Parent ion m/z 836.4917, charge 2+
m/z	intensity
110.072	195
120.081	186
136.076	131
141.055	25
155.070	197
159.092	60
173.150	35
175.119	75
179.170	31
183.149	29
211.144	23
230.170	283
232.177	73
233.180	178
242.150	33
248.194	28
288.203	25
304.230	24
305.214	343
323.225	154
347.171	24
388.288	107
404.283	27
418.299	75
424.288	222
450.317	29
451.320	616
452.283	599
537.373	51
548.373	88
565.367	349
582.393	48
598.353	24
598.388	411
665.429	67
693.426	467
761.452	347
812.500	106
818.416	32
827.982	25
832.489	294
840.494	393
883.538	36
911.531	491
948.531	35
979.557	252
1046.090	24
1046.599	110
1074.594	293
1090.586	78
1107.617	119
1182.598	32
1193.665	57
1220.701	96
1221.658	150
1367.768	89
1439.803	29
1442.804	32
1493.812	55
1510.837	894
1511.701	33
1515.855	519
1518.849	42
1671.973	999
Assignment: [TMTpro]-FLQFAYFK[TMTpro]
Confidence in the match: high
Other candidates: none found
Elemental formula: C72[13C]14H124N12[15N]4O17
Theoretical neutral mass: 1670.9681 Da
Intensity explained: 67%
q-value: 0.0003
Protein match: Cartilage-associated protein (CRTAP, A0A9F2KVB1)
Protein positions: 156-163
Protein's organism: Python bivittatus
Measured neutral mass: 1670.969 Da
Order not shown by the fragments: none
Peak labels: y1 451.320, y2 598.388, y3 761.452, y4 832.489, y5 979.557, y6 1107.617, y7 1220.701, b1 452.283, b2 565.367, b3 693.426, b4 840.494, b5 911.531, b6 1074.594, b7 1221.658, y6-NH3 1090.586, a1 424.288, a2 537.373, a3 665.429, a4 812.500, a5 883.538, a6 1046.599, a7 1193.665, p-NH3++ 827.982, p 1671.973, int. LQ 242.150, int. QFA 347.171, imm F 120.081, imm Y 136.076, intact tag 305.214

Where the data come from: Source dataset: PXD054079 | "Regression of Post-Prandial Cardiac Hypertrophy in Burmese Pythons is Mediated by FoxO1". The sample analysed here came from Python bivittatus. Sample details: material: heart ventricle tissue; mixed: pooled feeding timepoints (TMT multiplex). Proteins were digested with trypsin. Tandem mass spectra were obtained on Q Exactive HF-X. Processing: isotope clusters collapsed and converted to charge 1; other peaks left as measured.